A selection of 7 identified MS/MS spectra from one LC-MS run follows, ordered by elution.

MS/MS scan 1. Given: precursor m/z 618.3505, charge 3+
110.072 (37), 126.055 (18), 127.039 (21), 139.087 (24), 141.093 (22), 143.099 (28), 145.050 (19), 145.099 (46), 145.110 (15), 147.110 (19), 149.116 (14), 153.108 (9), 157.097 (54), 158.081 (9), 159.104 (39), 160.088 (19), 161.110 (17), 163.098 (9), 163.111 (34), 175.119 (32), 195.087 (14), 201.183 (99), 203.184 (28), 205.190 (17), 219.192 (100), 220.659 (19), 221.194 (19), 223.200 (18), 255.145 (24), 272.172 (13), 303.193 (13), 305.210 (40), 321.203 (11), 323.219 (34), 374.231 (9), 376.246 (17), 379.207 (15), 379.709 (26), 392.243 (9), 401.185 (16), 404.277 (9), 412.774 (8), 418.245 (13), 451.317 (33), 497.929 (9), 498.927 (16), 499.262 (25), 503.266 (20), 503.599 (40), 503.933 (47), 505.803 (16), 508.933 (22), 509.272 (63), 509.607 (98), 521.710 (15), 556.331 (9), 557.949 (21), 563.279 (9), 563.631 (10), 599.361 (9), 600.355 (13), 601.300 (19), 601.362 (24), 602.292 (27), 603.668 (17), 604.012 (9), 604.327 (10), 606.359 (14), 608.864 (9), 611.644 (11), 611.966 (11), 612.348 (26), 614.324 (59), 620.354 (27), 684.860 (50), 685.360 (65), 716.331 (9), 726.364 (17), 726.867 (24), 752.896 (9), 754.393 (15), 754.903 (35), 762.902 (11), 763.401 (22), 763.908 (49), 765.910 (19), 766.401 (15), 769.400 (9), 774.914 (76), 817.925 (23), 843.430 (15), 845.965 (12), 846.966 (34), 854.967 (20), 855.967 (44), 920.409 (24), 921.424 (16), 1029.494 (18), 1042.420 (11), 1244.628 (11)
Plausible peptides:
- (+304.21)-SK(+304.21)GETQPSGTPR (prob. 0.90)
Chemical formula: C64[13C]14H133N23[15N]2O26
Intensity explained: 13%
Species: Penaeus vannamei
Peak identities:
175.119	y1
255.145	y2-NH3
272.172	y2
305.210	tag ion
392.243	b1
412.774	b2 2+
499.262	y5-H2O
505.803	b4 2+
556.331	b5 2+
612.348	prec-H2O 3+
614.324	y6
620.354	b6 2+
843.430	y8
1029.494	y10

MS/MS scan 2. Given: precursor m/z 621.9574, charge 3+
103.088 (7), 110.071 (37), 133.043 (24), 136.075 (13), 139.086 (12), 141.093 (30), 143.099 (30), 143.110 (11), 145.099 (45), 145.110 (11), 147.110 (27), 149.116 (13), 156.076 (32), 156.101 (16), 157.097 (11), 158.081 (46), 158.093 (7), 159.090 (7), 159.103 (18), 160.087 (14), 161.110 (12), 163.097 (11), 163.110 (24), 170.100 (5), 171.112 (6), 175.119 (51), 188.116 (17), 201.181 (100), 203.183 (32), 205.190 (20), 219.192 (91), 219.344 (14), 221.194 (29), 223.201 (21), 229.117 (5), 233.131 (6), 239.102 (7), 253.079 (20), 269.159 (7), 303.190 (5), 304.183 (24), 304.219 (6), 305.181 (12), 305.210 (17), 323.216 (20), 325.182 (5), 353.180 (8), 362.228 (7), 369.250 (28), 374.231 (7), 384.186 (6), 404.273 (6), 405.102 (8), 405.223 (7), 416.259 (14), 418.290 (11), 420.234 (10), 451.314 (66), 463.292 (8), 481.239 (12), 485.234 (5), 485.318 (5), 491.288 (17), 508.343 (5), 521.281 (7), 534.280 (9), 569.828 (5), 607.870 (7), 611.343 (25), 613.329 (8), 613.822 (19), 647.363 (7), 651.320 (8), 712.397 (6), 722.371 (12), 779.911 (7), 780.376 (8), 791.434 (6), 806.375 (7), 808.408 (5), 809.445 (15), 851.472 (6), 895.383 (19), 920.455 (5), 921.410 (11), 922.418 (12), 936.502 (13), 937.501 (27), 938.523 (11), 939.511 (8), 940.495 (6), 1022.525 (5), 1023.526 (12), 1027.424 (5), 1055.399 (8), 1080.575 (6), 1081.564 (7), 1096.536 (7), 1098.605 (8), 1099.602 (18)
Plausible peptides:
- (+304.21)-WC(+57.02)EDC(+57.02)PTC(+57.02)K(+304.21) (prob. 0.90)
Chemical formula: C64[13C]14H122N20[15N]2O24S3
Intensity explained: 16%
Peak identities:
133.043	imm(C(cam))
159.090	imm(W)
305.210	tag ion
405.223	y4 2+
451.314	y1
463.292	a1
485.234	y5 2+
491.288	b1
611.343	y2
651.320	b2
712.397	y3
780.376	b3
791.434	y4-H2O
809.445	y4
895.383	b4
1027.424	a5
1055.399	b5

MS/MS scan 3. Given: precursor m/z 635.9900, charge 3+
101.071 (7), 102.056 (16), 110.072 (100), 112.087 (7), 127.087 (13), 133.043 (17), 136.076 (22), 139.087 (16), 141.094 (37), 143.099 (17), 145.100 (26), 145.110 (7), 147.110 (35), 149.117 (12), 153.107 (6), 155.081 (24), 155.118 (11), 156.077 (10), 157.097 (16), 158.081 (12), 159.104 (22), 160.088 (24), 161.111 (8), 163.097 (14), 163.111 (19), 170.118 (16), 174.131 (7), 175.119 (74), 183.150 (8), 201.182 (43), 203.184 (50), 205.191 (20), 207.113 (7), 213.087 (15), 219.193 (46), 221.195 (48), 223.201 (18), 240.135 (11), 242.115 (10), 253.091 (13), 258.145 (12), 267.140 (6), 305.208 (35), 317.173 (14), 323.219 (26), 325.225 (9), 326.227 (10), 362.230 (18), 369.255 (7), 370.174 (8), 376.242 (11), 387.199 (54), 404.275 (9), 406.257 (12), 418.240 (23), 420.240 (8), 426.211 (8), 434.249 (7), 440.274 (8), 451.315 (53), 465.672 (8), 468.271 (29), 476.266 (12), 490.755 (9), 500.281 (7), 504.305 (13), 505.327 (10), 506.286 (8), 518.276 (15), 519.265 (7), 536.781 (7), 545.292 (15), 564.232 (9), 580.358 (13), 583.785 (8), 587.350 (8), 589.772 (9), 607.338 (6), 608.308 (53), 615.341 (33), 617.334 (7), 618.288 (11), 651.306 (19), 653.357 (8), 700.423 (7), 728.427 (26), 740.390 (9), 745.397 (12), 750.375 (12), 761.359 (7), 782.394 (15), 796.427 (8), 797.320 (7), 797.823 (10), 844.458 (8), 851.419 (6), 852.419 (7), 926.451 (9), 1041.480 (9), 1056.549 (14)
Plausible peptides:
- (+304.21)-YFIHDGEC(+57.02)EK(+304.21) (prob. 0.99)
Chemical formula: C71[13C]14H128N20[15N]2O25S
Intensity explained: 26%
Species: Penaeus vannamei
Peak identities:
102.056	imm(E)
110.072	imm(H)
133.043	imm(C(cam))
136.076	imm(Y)
305.208	tag ion
426.211	y4-H2O 2+
440.274	a1
451.315	y1
468.271	b1
490.755	b5 2+
519.265	b6 2+
580.358	y2
583.785	b7 2+
587.350	a2
589.772	y7 2+
615.341	b2
700.423	a3
728.427	b3
740.390	y3
851.419	y4-H2O
852.419	y4-NH3
926.451	y5
1041.480	y6

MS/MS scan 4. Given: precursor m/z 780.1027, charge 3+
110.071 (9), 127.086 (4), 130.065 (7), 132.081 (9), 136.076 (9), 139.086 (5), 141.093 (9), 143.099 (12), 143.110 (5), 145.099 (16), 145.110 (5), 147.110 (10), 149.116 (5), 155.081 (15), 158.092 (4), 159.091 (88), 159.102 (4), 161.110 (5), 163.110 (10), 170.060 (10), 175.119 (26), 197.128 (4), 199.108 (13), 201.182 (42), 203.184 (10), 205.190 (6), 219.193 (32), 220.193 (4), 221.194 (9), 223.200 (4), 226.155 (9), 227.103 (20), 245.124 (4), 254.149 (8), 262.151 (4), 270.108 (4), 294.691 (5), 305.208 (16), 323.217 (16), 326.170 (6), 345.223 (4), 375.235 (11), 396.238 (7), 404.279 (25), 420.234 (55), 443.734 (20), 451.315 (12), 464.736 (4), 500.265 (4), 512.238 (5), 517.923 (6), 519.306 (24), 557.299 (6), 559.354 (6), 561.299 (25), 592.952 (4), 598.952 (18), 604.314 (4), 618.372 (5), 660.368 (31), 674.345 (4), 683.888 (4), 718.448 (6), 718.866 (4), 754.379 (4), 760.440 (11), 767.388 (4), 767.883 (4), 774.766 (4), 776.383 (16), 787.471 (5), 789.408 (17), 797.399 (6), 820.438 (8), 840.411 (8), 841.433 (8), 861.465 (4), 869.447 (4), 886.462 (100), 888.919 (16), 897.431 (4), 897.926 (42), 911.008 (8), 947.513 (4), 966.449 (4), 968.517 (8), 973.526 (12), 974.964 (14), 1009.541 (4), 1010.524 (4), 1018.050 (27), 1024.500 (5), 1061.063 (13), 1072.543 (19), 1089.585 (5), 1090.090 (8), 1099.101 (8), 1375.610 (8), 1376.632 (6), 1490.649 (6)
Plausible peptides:
- (+304.21)-VDVSNNK(+304.21)GEEVLATVR (prob. 0.90)
Chemical formula: C86[13C]14H172N28[15N]2O33
Intensity explained: 11%
Peak identities:
158.092	y1-NH3
175.119	y1
375.235	y3
404.279	b1
519.306	b2
559.354	y5
618.372	b3
760.440	y11 2+
787.471	y7
973.526	y9

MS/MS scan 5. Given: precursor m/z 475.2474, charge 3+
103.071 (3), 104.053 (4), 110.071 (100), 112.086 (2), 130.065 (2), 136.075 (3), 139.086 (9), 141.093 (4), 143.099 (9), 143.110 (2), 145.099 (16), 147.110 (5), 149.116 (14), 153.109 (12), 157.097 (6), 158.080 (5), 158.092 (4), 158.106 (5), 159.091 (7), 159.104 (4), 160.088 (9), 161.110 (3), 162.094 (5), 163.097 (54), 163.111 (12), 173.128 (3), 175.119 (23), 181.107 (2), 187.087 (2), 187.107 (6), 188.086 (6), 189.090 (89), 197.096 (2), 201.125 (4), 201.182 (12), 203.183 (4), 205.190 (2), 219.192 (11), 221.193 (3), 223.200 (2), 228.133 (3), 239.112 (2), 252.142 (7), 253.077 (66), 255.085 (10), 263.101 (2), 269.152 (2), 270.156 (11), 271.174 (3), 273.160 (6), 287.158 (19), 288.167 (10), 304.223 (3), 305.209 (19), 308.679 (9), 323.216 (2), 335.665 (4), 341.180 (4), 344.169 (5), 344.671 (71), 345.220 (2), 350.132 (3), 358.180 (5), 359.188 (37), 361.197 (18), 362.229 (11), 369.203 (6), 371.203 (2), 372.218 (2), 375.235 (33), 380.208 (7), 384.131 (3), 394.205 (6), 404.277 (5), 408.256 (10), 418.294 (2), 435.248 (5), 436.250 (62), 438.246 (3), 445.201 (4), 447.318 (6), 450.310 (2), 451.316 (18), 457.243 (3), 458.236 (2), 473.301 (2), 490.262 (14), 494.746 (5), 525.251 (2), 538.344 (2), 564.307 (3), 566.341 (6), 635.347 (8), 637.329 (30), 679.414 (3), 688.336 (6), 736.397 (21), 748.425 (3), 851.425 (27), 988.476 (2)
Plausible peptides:
- (+304.21)-MHDVFDSIR (prob. 0.99)
Chemical formula: C55[13C]7H98N17[15N]O18S
Intensity explained: 42%
Species: Penaeus vannamei
Peak identities:
104.053	imm(M)
110.071	imm(H)
112.086	imm(R-NH3)
158.092	y1-NH3
175.119	y1
271.174	y2-NH3
287.158	b2 2+
305.209	tag ion
335.665	b3-H2O 2+
344.671	b3 2+
350.132	internal FDS
375.235	y3
394.205	b4 2+
408.256	a1
436.250	b1
490.262	y4
494.746	y8 2+
525.251	b6 2+
637.329	y5
688.336	b3
736.397	y6
851.425	y7
988.476	y8

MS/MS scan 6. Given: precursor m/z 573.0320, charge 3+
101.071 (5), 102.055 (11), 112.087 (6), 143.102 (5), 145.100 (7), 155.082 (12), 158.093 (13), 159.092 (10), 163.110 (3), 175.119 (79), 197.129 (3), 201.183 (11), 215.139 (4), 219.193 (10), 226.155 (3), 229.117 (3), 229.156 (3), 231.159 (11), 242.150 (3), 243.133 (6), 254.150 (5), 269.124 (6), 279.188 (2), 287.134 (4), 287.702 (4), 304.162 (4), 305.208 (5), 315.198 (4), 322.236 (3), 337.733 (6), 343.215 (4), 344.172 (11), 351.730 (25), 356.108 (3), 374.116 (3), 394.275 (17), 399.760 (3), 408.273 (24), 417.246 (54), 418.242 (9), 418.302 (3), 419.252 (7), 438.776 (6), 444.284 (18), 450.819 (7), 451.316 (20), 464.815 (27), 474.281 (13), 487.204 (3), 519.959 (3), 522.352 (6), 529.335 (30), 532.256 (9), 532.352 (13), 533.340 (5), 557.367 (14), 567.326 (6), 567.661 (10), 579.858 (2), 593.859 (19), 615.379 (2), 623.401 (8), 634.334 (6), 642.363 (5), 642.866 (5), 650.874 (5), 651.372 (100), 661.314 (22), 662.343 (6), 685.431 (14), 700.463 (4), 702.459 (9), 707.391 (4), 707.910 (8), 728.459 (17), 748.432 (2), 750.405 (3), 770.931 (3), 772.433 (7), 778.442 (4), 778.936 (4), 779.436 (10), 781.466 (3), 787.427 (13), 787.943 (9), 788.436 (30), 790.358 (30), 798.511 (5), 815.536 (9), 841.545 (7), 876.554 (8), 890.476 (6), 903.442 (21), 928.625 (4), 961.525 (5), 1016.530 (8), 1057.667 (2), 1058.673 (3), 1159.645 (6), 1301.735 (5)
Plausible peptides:
- (+304.21)-NLPVIPGVTAK(+304.21) (prob. 0.90)
Chemical formula: C65[13C]14H137N19[15N]2O20
Intensity explained: 8%
Species: Penaeus vannamei
Peak identities:
419.252	b1
438.776	y6 2+
451.316	y1
522.352	y2
623.401	y3
700.463	a4
728.459	b4
841.545	b5
876.554	y6
Probable co-eluting peptide: (+304.21)-RIQLLEEDLER/3 at m/z 573.33, with y1 175.119, y2 304.162, y3 417.246, y5 661.314, b3 702.459, y6 790.358, b4 815.536, y7 903.442, b5 928.625, y8 1016.530, b6 1057.667, b8 1301.735

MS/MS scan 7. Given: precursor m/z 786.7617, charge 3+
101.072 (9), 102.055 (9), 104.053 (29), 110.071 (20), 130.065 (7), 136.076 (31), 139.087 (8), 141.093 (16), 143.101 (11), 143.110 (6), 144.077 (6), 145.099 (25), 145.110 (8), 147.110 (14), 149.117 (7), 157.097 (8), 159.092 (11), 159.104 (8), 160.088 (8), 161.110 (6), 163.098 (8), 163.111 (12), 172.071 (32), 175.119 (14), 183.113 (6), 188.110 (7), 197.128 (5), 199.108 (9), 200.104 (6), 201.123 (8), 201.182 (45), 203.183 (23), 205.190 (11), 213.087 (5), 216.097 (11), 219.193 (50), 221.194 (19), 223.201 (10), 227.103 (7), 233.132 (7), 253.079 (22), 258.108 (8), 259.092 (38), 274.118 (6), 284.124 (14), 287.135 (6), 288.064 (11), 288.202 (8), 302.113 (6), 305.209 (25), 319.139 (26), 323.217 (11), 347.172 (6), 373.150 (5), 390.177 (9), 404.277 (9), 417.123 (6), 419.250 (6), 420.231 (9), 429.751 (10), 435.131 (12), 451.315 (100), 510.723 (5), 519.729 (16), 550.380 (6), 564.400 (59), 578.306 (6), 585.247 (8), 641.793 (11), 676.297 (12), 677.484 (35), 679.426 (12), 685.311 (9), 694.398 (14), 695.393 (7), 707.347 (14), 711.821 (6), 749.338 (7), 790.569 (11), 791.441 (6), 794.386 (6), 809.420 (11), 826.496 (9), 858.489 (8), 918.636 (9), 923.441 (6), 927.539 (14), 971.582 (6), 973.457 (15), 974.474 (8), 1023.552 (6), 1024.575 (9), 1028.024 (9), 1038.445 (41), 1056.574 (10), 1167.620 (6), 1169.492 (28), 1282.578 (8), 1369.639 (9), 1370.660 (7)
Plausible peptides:
- (+304.21)-GSEESEDMLSAGAIIIK(+304.21) (prob. 0.99)
Chemical formula: C87[13C]14H172N24[15N]2O35S
Intensity explained: 28%
Species: Penaeus vannamei
Peak identities:
102.055	imm(E)
104.053	imm(M)
200.104	internal AGA
216.097	internal SAG
287.135	internal SAGA
451.315	y1
564.400	y2
578.306	b3
677.484	y3
707.347	b4
790.569	y4
794.386	b5
918.636	y6
923.441	b6
1038.445	b7
1169.492	b8
1282.578	b9

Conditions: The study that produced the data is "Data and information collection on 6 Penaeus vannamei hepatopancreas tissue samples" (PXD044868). Derived from Penaeus vannamei. Conditions of this sample: material: hepatopancreas; treatment: white spot syndrome virus infection; time: 12 h post infection. Proteins were subjected to digestion with trypsin. MS/MS acquired on Q Exactive HF.